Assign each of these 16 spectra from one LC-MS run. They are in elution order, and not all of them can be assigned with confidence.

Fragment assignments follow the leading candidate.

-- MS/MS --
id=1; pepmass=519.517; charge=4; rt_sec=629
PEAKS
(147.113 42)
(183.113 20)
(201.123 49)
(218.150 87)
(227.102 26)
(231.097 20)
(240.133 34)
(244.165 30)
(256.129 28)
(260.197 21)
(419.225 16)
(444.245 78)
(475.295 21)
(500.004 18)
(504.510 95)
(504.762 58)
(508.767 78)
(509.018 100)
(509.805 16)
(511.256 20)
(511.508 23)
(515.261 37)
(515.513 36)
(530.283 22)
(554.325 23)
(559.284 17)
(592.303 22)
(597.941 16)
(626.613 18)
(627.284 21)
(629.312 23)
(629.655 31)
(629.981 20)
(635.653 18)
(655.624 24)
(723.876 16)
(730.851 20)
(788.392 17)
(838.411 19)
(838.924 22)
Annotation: 147.113 is y1, 218.150 is y2, 444.245 is y4, 530.283 is y9++, 559.284 is y14+++, 592.303 is y15+++, 201.123 is y2-NH3, 554.325 is y5-H2O, 515.261 is parent-NH3++++, 515.513 is parent-NH3++++ isotope
Best candidate: (+43.01)-KEVTEEEKTKEEKPEAK, probability 90%
Modifications: carbamylation on the N-terminus | Formula: C87H147N23O35 | Share of listed intensity explained: 32% | Bonds covered: 6 of 16 | Residues the ladder does not order: K1-E2, T4-K8, T9-K13, P14-E15

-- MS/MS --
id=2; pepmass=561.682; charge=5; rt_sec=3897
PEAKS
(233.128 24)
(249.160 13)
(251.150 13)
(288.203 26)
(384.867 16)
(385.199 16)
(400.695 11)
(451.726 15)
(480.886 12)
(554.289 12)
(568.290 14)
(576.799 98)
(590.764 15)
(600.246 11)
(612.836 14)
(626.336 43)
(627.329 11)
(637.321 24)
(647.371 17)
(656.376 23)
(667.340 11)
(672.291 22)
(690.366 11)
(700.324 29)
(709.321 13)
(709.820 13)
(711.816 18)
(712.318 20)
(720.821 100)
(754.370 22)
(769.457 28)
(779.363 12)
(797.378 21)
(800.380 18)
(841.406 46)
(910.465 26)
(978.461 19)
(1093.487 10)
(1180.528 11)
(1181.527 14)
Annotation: 288.203 is y2, 667.340 is y5, 754.370 is y6, 841.406 is y7, 978.461 is y8, 1093.487 is y9, 1180.528 is y10, 590.764 is y10++, 672.291 is y11++, 720.821 is y12++, 480.886 is y12+++, 690.366 is b6, 451.726 is b8++, 576.799 is b10++, 384.867 is b10+++, 626.336 is b11++, 711.816 is y12-H2O++, 568.290 is b10-NH3++, 251.150 is internal IH, 385.199 is b10+++ isotope, 712.318 is y12-H2O++ isotope, 1181.527 is y10 isotope
Best candidate: KIHSSHPDIHVIPYSDHSSYSELR, probability 99%
Modifications: none | Formula: C124H186N36O39 | Share of listed intensity explained: 64% | Bonds covered: 13 of 23 | Residues the ladder does not order: K1-H6, P7-D8, I9-H10, Y20-E22, L23-R24

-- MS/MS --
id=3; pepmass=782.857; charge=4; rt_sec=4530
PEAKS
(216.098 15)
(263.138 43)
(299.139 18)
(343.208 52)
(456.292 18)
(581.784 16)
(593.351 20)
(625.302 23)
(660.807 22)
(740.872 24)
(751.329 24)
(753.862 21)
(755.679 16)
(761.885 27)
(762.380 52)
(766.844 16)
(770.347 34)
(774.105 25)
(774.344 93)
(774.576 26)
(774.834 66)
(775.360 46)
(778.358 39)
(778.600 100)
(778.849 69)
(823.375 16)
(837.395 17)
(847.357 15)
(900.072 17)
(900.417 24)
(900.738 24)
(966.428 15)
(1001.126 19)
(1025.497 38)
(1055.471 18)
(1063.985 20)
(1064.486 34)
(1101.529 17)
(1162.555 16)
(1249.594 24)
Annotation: 343.208 is y3, 456.292 is y4, 593.351 is y5, 1025.497 is y9, 1162.555 is y10, 581.784 is y10++, 1249.594 is y11, 625.302 is y11++, 1063.985 is y19++, 774.344 is y21+++, 823.375 is y22+++, 216.098 is b2, 837.395 is y15-NH3++, 1055.471 is y19-NH3++, 774.834 is b14-NH3++, 778.358 is parent-NH3++++, 1064.486 is y19++ isotope
Best candidate: QSNTTKFGHSSFDQAEISHSESEHLPAR with an M+1 precursor, probability 35%; else QSN(+0.98)TTKFGHSSFDQAEISHSESEHLPAR, probability 30%; else QSNTTKFGHSSFDQ(+0.98)AEISHSESEHLPAR, probability 15%; else Q(+0.98)SNTTKFGHSSFDQAEISHSESEHLPAR, probability 5%

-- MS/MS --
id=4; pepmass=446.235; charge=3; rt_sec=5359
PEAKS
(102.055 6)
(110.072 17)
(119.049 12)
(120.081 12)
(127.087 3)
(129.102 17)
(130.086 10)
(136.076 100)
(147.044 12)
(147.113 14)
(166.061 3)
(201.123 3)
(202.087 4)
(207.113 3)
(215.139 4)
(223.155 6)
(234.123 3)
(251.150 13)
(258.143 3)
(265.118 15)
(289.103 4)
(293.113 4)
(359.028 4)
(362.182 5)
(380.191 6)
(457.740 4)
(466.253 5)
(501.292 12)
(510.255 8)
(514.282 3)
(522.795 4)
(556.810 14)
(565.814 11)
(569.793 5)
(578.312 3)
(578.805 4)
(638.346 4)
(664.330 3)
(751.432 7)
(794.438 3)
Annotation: 147.113 is y1, 510.255 is y4, 638.346 is y5, 751.432 is y6, 501.292 is y8++, 565.814 is y9++, 457.740 is b7++, 129.102 is y1-H2O, 130.086 is y1-NH3, 258.143 is y2-H2O, 556.810 is y9-H2O++, 223.155 is internal LH-CO, 251.150 is internal LH, 362.182 is internal ELH-H2O, 380.191 is internal ELH, 102.055 is E immonium, 110.072 is H immonium, 120.081 is F immonium, 136.076 is Y immonium
Best candidate: (+43.01)-YELHLKSFEK, probability 99%
Modifications: carbamylation on the N-terminus | Formula: C62H93N15O18 | Share of listed intensity explained: 72% | Bonds covered: 7 of 9 | Residues the ladder does not order: L3-H4, F8-E9

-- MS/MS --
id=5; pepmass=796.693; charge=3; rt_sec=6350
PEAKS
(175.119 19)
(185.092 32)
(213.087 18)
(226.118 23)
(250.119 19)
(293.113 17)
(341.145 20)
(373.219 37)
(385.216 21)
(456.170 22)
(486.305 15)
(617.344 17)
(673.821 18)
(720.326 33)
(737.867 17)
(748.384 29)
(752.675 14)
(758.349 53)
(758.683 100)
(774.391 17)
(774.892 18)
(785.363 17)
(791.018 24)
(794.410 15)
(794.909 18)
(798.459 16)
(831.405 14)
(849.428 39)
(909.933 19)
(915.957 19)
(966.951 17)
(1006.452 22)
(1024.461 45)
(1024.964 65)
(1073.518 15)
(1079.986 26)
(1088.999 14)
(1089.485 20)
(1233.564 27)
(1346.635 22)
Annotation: 175.119 is y1, 373.219 is y3, 486.305 is y4, 617.344 is y5, 748.384 is y6, 849.428 is y7, 1073.518 is y9, 1233.564 is y10, 1346.635 is y11, 673.821 is y11++, 737.867 is y12++, 794.410 is y13++, 966.951 is y16++, 1024.461 is y17++, 758.349 is y19+++, 213.087 is b2, 341.145 is b3, 456.170 is b4, 1079.986 is y18-NH3++, 185.092 is a2, 791.018 is parent-NH3+++, 226.118 is internal PQ, 758.683 is y19+++ isotope, 794.909 is y13++ isotope, 1024.964 is y17++ isotope
Best candidate: DPQDDDDLKLC(+57.02)SHTMMLPTR, probability 99%
Modifications: carbamidomethylation on C11 | Formula: C97H158N28O36S3 | Share of listed intensity explained: 72% | Bonds covered: 15 of 19 | Residues the ladder does not order: S12-H13, P18-T19

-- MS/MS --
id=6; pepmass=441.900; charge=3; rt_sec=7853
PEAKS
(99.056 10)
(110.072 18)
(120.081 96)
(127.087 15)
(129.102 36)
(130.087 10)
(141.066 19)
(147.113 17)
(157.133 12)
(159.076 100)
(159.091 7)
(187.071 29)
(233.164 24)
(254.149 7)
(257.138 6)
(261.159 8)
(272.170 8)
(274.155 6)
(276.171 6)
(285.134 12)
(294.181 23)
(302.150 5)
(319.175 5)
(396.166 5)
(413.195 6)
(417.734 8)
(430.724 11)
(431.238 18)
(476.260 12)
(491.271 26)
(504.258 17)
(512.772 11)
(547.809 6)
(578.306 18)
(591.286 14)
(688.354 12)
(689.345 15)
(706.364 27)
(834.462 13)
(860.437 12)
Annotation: 147.113 is y1, 294.181 is y2, 431.238 is y3, 578.306 is y4, 706.364 is y5, 834.462 is y6, 417.734 is y6++, 491.271 is y7++, 547.809 is y8++, 129.102 is y1-H2O, 130.087 is y1-NH3, 276.171 is y2-H2O, 689.345 is y5-NH3, 233.164 is internal IF-CO, 257.138 is internal FH-CO, 261.159 is internal IF, 285.134 is internal FH, 413.195 is internal QFH, 110.072 is H immonium, 120.081 is F immonium
Best candidate: (+43.01)-DAIFKQFHFK, probability 99%
Modifications: carbamylation on the N-terminus | Formula: C64H90N16O15 | Share of listed intensity explained: 55% | Bonds covered: 8 of 9 | Residues the ladder does not order: D1-A2

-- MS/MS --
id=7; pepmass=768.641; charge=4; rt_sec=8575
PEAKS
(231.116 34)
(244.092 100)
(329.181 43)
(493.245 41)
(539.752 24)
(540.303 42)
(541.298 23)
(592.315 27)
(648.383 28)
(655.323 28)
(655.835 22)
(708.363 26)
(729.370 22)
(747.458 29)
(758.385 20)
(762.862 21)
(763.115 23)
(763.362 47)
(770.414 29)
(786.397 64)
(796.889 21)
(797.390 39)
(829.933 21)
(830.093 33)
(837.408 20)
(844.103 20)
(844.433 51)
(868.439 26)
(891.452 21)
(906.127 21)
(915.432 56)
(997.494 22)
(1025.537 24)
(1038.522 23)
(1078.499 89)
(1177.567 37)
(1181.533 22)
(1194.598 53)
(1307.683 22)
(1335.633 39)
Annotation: 493.245 is y4, 592.315 is y5, 729.370 is y6, 786.397 is y7, 915.432 is y8, 1078.499 is y9, 539.752 is y9++, 1177.567 is y10, 1335.633 is y12, 829.933 is y15++, 891.452 is y24+++, 1181.533 is b11-H2O
Best candidate: (+43.01)-GADINAPDKHHITPLLSAVYEGHVSC(+57.02)VK, probability 90%
Modifications: carbamylation on the N-terminus and carbamidomethylation on C26 | Formula: C134H211N39O42S | Share of listed intensity explained: 34% | Bonds covered: 10 of 27 | Residues the ladder does not order: G1-I4, N5-T13, P14-L16, S17-A18, S25-K28

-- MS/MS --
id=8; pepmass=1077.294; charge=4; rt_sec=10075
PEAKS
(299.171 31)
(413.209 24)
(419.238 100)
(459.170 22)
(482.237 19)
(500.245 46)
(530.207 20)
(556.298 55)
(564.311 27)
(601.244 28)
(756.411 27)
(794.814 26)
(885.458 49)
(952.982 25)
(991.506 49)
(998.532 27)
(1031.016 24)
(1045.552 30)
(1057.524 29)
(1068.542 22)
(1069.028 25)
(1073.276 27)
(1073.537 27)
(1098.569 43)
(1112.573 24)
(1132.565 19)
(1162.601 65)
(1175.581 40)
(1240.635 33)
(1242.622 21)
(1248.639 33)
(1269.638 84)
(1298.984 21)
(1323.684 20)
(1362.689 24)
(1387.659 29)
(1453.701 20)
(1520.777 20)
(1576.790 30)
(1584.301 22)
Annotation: 419.238 is y3, 556.298 is y4, 756.411 is y6, 885.458 is y7, 998.532 is y8, 1112.573 is y9, 1240.635 is y10, 1387.659 is y11, 1098.569 is y18++, 1162.601 is y19++, 1584.301 is y27++, 1269.638 is y33+++, 299.171 is b3, 413.209 is b4, 500.245 is b5, 482.237 is b5-H2O
Best candidate: VAQNSPSVENIQTSQAEQAKPLQEDILM(+15.99)QNIETVHPFR, probability 90%
Modifications: oxidation on M28 | Formula: C184H297N53O64S | Share of listed intensity explained: 52% | Bonds covered: 14 of 37 | Residues the ladder does not order: V1-Q3, P6-I11, Q12-A19, P21-L27, T33-V34, P36-R38

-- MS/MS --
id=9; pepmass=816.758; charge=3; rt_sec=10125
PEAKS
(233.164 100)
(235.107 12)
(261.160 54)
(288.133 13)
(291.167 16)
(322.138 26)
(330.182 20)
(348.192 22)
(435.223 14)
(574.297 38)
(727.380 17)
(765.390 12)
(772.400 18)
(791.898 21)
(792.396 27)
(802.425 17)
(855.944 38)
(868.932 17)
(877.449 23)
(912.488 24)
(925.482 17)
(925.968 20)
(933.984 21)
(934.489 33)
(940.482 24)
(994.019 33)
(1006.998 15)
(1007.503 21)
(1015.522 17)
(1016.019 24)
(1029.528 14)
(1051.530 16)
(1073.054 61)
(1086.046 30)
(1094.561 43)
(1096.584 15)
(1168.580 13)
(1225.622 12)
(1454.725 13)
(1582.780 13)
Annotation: 291.167 is y3, 574.297 is y5, 772.400 is y7, 940.482 is y9, 1096.584 is y10, 1225.622 is y11, 727.380 is y13++, 1582.780 is y14, 791.898 is y14++, 855.944 is y15++, 912.488 is y16++, 994.019 is y17++, 1029.528 is y18++, 1073.054 is y19++, 322.138 is internal SAY, 348.192 is internal AYI, 435.223 is internal SAYI, 792.396 is y14++ isotope
Best candidate: (+43.01)-IFSAYIKEVEERPAPTPWGSK, probability 90%; else IFSAYIK(+43.01)EVEERPAPTPWGSK, probability 10%
The fragments leave the site open.
Modifications: carbamylation on the N-terminus | Formula: C113H170N28O33 | Share of listed intensity explained: 44% | Bonds covered: 13 of 20 | Residues the ladder does not order: I1-F2, V9-E10, P13-A14, P15-T16, P17-W18, G19-K21

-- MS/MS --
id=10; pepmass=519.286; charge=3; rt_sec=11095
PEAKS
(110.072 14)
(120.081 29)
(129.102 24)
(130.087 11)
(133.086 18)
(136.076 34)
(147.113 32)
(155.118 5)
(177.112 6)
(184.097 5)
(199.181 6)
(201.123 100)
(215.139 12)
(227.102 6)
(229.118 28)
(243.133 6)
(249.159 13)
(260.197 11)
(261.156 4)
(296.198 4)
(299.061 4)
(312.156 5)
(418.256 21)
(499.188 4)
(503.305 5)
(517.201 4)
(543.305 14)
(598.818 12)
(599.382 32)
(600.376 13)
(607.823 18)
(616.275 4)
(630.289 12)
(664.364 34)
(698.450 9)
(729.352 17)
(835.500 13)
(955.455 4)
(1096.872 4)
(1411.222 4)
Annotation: 147.113 is y1, 260.197 is y2, 599.382 is y5, 698.450 is y6, 835.500 is y7, 418.256 is y7++, 543.305 is y9++, 607.823 is y10++, 664.364 is y11++, 229.118 is b2, 129.102 is y1-H2O, 130.087 is y1-NH3, 598.818 is y10-H2O++, 201.123 is a2, 215.139 is internal LE-CO, 227.102 is internal PE, 243.133 is internal LE, 517.201 is internal ESYH, 110.072 is H immonium, 136.076 is Y immonium
Best candidate: N(+0.98)LLESYHVPELIK, probability 99%
Modifications: deamidation on N1 | Formula: C72H114N16O22 | Share of listed intensity explained: 72% | Bonds covered: 8 of 12 | Residues the ladder does not order: N1-L2, S5-Y6, P9-L11

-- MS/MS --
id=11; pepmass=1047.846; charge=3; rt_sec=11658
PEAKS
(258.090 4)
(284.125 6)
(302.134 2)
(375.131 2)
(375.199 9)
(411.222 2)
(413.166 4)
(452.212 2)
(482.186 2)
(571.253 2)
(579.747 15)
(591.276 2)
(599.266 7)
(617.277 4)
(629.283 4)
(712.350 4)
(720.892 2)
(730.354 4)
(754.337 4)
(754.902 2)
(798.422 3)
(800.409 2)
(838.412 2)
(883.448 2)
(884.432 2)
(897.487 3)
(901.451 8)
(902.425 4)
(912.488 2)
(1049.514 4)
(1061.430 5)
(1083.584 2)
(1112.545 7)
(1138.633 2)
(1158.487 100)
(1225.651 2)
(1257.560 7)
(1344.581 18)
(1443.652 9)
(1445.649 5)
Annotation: 375.199 is y3, 591.276 is y5, 754.337 is y6, 1061.430 is y8, 1158.487 is y9, 579.747 is y9++, 1257.560 is y10, 629.283 is y10++, 1344.581 is y11, 1443.652 is y12, 302.134 is b3, 617.277 is b6, 730.354 is b7, 901.451 is b8, 800.409 is b14++, 284.125 is b3-H2O, 413.166 is b4-H2O, 599.266 is b6-H2O, 712.350 is b7-H2O, 883.448 is b8-H2O, 884.432 is b8-NH3, 1112.545 is b20-NH3++, 258.090 is internal PC(+57.02), 375.131 is internal VDC(+57.02), 411.222 is internal PVVD, 571.253 is internal PVVDC(+57.02)
Best candidate: ETAESVLK(+43.01)KPVVDC(+57.02)VVSVPC(+57.02)FYTDAER, probability 95%; else ETAESVLKK(+43.01)PVVDC(+57.02)VVSVPC(+57.02)FYTDAER, probability 5%
The fragments leave the site open.
Modifications: carbamylation on K8, carbamidomethylation on C14 and carbamidomethylation on C20 | Formula: C136H217N35O46S2 | Share of listed intensity explained: 87% | Bonds covered: 13 of 26 | Residues the ladder does not order: E1-A3, E4-V6, K9-C14, C20-F21, T23-D24, A25-R27

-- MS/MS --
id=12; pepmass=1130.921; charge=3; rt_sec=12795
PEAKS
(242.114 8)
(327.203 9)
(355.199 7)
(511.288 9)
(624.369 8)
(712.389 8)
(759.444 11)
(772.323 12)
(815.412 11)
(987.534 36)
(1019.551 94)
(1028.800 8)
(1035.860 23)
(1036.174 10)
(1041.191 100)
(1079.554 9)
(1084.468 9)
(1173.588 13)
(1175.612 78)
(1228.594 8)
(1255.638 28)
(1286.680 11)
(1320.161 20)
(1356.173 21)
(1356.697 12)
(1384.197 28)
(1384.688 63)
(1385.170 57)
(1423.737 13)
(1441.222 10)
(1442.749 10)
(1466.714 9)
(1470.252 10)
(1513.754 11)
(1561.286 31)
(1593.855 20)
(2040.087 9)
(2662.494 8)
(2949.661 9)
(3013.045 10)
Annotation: 759.444 is y6, 987.534 is y8, 1173.588 is y10, 1286.680 is y11, 1423.737 is y12, 712.389 is y12++, 1593.855 is y14, 1019.551 is y18++, 1175.612 is y21++, 1255.638 is y22++, 1320.161 is y23++, 1384.197 is y25++, 1561.286 is y29++, 1041.191 is y29+++, 511.288 is b6, 624.369 is b7, 1356.173 is b27-H2O++, 242.114 is internal PSG, 355.199 is internal GIPS, 1384.688 is y25++ isotope
Best candidate: VGIPSGLGAEC(+57.02)PSQPPLHGIHIADNNPFNLLR, probability 90%
Modifications: carbamidomethylation on C11 | Formula: C150H236N44O44S | Share of listed intensity explained: 71% | Bonds covered: 13 of 31 | Residues the ladder does not order: V1-I3, P4-G6, G8-A9, P12-Q14, P15-H18, G19-I20, A23-D24, P27-R32

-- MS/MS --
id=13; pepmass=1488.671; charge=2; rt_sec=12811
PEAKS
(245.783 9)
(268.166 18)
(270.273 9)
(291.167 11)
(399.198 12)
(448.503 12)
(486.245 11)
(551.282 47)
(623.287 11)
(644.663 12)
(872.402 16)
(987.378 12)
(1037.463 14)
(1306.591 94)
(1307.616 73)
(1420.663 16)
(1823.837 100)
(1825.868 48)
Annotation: 291.167 is y3, 551.282 is y5, 872.402 is y8, 1306.591 is y12, 1823.837 is y17, 486.245 is b5, 268.166 is internal PAV
Best candidate: SMPAVMMQNYPGSYLPSSYSFSPYGSK, probability 60%

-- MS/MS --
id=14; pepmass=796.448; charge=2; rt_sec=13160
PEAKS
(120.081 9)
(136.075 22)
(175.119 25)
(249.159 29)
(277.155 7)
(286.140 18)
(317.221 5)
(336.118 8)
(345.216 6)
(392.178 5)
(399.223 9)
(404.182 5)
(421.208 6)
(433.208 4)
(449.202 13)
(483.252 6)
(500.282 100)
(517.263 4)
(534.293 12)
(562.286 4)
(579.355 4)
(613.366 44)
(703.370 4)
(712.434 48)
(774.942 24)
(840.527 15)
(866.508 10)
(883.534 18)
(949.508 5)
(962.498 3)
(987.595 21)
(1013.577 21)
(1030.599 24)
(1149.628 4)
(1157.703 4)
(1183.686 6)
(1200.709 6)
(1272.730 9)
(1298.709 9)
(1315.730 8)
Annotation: 175.119 is y1, 500.282 is y4, 613.366 is y5, 712.434 is y6, 883.534 is y7, 1030.599 is y8, 1200.709 is y10, 1315.730 is y11, 277.155 is b2, 392.178 is b3, 449.202 is b4, 562.286 is b5, 483.252 is y4-NH3, 866.508 is y7-NH3, 1013.577 is y8-NH3, 1183.686 is y10-NH3, 1298.709 is y11-NH3, 962.498 is b8-NH3, 249.159 is a2, 421.208 is a4, 534.293 is a5, 286.140 is internal DGL, 336.118 is internal YDG, 433.208 is internal DGLF, 120.081 is F immonium, 136.075 is Y immonium
Best candidate: LYDGLFK(+43.01)VIPLDR, probability 98%
Modifications: carbamylation on K7 | Formula: C75H118N18O20 | Share of listed intensity explained: 80% | Bonds covered: 9 of 12 | Residues the ladder does not order: L1-Y2, P10-D12

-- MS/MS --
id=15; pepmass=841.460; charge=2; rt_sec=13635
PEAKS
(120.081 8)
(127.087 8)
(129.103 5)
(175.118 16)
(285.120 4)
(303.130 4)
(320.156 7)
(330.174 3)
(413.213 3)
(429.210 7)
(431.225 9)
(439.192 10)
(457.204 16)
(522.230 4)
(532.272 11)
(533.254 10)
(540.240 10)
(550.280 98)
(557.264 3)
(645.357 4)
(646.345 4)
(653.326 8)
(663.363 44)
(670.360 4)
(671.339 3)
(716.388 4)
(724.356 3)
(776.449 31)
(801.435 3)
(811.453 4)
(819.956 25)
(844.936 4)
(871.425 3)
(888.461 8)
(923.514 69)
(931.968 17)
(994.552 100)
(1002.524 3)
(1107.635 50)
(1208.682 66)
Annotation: 175.118 is y1, 550.280 is y4, 663.363 is y5, 776.449 is y6, 923.514 is y7, 994.552 is y8, 1107.635 is y9, 1208.682 is y10, 532.272 is y4-H2O, 533.254 is y4-NH3, 457.204 is b5-NH3, 557.264 is b6-H2O, 671.339 is b7-NH3, 888.461 is b9-H2O, 1002.524 is b10-NH3, 330.174 is internal GSGK, 120.081 is F immonium
Best candidate: (+43.01)-TGSGKTIAFLLPMFR, probability 85%; else TGSGK(+43.01)TIAFLLPMFR, probability 15%
The fragments leave the site open.
Modifications: carbamylation on the N-terminus | Formula: C77H124N20O20S | Share of listed intensity explained: 78% | Bonds covered: 8 of 14 | Residues the ladder does not order: T1-K5, P12-F14

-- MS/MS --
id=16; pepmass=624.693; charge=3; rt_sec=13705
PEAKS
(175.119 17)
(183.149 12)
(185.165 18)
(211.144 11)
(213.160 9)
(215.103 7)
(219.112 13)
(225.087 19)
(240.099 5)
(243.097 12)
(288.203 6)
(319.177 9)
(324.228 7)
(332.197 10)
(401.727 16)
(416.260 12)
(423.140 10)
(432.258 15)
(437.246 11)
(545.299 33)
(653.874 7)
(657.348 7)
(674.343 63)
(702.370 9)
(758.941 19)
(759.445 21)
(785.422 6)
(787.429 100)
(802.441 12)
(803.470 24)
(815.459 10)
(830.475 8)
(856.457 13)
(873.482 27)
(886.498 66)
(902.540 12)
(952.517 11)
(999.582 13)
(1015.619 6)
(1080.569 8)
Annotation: 175.119 is y1, 288.203 is y2, 416.260 is y3, 545.299 is y4, 674.343 is y5, 787.429 is y6, 886.498 is y7, 999.582 is y8, 319.177 is b2, 432.258 is b3, 802.441 is b6, 401.727 is b6++, 873.482 is b7, 437.246 is b7++, 657.348 is b5-NH3, 785.422 is b6-NH3, 856.457 is b7-NH3, 185.165 is internal LV-CO, 213.160 is internal LV
Best candidate: (+43.01)-FKLLEQALVIEEQLR, probability 99%
Modifications: carbamylation on the N-terminus | Formula: C85H142N22O25 | Share of listed intensity explained: 65% | Bonds covered: 11 of 14 | Residues the ladder does not order: F1-K2, L4-Q6

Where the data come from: Organism: Homo sapiens. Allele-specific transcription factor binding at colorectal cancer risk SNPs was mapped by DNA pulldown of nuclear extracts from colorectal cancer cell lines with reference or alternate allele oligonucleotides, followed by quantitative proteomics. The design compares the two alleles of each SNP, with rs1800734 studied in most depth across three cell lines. Experimental condition: strain: LoVo. Proteins were cut into peptides with trypsin. Ions fragmented via HCD.